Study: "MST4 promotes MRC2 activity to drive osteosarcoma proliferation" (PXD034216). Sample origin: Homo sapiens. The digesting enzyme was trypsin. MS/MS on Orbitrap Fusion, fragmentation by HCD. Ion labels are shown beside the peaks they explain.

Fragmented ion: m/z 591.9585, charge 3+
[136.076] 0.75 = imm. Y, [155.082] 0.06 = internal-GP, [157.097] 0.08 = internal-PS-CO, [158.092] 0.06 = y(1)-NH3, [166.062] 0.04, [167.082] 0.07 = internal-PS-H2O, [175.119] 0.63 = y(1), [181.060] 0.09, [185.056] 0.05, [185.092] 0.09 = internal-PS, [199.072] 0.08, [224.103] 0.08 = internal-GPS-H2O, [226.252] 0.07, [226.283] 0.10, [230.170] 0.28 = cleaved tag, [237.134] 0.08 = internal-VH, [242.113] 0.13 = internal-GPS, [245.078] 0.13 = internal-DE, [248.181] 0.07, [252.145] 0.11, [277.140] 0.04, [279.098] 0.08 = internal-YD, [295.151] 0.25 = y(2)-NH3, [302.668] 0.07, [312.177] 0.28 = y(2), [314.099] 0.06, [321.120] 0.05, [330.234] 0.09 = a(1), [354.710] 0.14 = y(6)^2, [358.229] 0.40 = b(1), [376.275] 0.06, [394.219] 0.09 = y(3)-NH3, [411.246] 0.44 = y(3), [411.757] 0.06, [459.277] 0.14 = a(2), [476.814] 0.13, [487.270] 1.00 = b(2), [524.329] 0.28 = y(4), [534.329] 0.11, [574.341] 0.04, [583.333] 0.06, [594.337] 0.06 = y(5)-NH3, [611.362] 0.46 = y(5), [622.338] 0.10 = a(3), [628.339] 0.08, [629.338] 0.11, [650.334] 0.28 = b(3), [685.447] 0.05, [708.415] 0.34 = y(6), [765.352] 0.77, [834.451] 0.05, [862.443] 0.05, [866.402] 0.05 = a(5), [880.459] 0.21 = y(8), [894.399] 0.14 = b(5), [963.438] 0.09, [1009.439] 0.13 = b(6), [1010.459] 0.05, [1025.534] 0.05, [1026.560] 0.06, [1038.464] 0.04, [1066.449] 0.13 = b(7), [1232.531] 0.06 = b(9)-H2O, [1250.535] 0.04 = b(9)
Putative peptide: (tmt)-QEYDES(fo)GPSIVHR
Conf.: probable
Modified residues: a TMT 6/10/11-plex tag on the N-terminus and formylation on S6
Chemical formula: C73[13C]4H117N20[15N]O27
Error: +0.2 ppm
Share of listed intensity explained: 74%
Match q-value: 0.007
Precursor neutral mass: 1772.854 Da
Order not fixed by the main ion series: D4-E5